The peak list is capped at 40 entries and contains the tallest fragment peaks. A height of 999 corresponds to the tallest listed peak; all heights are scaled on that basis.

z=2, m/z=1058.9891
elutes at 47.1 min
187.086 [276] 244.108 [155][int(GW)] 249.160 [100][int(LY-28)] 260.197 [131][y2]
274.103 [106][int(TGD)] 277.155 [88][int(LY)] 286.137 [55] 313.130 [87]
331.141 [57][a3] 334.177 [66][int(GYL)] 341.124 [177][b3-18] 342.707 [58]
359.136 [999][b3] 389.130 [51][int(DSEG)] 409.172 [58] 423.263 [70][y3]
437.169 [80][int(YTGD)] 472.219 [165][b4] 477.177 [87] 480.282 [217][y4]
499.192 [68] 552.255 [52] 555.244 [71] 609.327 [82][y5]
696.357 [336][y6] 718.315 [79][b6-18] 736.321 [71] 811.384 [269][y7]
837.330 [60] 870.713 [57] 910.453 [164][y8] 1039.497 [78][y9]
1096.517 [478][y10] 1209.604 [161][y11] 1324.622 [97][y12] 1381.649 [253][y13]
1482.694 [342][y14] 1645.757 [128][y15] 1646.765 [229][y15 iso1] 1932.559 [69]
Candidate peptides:
#1 DGWLYTGDIGEVDSEGYLK (prob. 0.99)
Formula: C95H137N21O34 | Share of listed intensity explained: 83% | Bond coverage: 15 of 18 | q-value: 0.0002

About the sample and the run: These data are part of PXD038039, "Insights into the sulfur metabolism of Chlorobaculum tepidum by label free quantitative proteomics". The sample derives from Chlorobaculum tepidum TLS. Sample conditions: material: extracellular sulfur globules; time: 40 hours post incubation. Proteins were digested with trypsin. For these spectra the fragmentation method was HCD.